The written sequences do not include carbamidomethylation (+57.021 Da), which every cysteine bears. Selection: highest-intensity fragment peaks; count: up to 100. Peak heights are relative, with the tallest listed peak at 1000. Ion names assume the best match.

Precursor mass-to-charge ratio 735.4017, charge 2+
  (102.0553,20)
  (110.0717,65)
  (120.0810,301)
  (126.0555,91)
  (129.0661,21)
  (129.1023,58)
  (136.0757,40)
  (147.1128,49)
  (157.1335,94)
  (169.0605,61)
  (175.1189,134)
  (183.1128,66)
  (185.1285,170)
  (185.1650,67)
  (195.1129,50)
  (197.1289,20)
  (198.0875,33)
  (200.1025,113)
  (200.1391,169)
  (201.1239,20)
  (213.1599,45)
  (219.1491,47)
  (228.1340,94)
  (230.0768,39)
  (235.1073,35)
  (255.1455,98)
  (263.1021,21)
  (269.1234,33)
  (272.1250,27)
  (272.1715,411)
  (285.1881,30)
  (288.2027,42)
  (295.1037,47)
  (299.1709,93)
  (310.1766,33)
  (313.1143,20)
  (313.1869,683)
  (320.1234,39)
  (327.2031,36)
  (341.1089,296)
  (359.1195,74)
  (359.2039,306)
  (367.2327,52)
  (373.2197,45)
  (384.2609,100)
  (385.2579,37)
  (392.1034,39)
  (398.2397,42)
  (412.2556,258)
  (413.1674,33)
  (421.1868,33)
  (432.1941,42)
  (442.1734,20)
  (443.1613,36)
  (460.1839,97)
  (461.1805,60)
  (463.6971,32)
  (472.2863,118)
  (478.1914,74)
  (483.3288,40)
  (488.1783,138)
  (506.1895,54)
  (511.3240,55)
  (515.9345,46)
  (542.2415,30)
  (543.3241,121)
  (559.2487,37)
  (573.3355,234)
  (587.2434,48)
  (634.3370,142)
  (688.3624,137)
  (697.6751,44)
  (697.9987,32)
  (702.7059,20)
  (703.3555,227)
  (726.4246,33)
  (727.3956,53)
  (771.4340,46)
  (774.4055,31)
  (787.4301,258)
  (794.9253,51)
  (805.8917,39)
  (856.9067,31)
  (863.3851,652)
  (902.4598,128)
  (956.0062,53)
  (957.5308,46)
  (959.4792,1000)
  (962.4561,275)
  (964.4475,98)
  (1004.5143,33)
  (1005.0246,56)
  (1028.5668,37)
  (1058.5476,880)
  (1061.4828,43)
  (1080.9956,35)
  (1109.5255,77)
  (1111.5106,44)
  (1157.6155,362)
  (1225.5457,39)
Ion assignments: 157.1335 a2, 175.1189 y1, 183.1128 int. SL-H2O, 185.1285 b2, 200.1025 int. AQ, 200.1391 int. QV-CO, 201.1239 int. SL, 228.1340 int. QV, 255.1455 y2-NH3, 272.1250 int. VGD, 272.1715 y2, 299.1709 int. AQV, 313.1869 b3, 327.2031 int. QVV, 384.2609 a4, 385.2579 y3, 398.2397 int. AQVV, 412.2556 b4, 472.2863 y4, 483.3288 a5, 511.3240 b5, 573.3355 y5, 634.3370 y12-H2O++, 688.3624 y6, 787.4301 y7, 902.4598 y8, 959.4792 y9, 1058.5476 y10, 1157.6155 y11
Ranked matches:
- LAQVVGDVDTSLPR (confidence 0.99)
Elemental formula: C63H108N18O22; Precursor mass error: +0.2 ppm; Share of listed intensity explained: 54%; Cleavages seen: 12 of 13; Species: Homo sapiens; Order not shown by the fragments: L1-A2

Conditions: The sample was sourced from Homo sapiens. Recorded for this sample: run type: fraction series; strain: Hep3B; material: cells; health: hepatocellular carcinoma; method: Q Exactive, data-dependent LC-MS/MS; fraction: fraction 4. The fragmentation method was HCD.